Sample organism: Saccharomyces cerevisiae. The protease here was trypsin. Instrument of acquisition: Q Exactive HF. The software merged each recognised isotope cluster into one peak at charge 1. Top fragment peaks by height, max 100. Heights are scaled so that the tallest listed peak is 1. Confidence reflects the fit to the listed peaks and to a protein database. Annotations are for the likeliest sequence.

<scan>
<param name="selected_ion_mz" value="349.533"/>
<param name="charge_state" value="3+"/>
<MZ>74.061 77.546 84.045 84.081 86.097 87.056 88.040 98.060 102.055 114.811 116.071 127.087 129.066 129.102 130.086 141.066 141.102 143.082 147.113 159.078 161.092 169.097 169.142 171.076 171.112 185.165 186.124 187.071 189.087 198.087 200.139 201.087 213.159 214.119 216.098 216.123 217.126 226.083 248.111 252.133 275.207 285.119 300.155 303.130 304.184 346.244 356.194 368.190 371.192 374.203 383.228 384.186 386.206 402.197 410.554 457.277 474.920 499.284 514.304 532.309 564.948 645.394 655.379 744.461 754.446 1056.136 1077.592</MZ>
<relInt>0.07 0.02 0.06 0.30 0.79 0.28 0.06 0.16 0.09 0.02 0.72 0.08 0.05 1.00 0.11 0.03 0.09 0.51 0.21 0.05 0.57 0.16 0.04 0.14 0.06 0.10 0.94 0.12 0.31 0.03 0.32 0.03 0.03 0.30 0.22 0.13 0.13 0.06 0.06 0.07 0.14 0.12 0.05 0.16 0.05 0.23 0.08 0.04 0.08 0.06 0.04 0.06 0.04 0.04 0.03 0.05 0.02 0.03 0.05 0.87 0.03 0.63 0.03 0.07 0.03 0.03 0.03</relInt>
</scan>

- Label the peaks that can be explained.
    147.113 y1
  74.061 y1^2+
  275.207 y2
  346.244 y3
  532.309 y5
  645.394 y6
  744.461 y7
  189.087 b2
  303.130 b3
  402.197 b4
  129.102 y1-18
  130.086 y1-17
  457.277 y4-18
  514.304 y5-18
  171.076 b2-18
  285.119 b3-18
  384.186 b4-18
  161.092 a2
  374.203 a4
  300.155 int(LGE)
  371.192 int(LGEA)
  386.206 int(GEAK)
  84.045 Imm-E-18
  84.081 Imm-K-17
  86.097 Imm-L/I
  87.056 Imm-N
  102.055 Imm-E

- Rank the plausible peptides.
  STNVLGEAKK
Confidence: firm, 99%
Competing matches: none close

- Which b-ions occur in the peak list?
  b2, b3 and b4.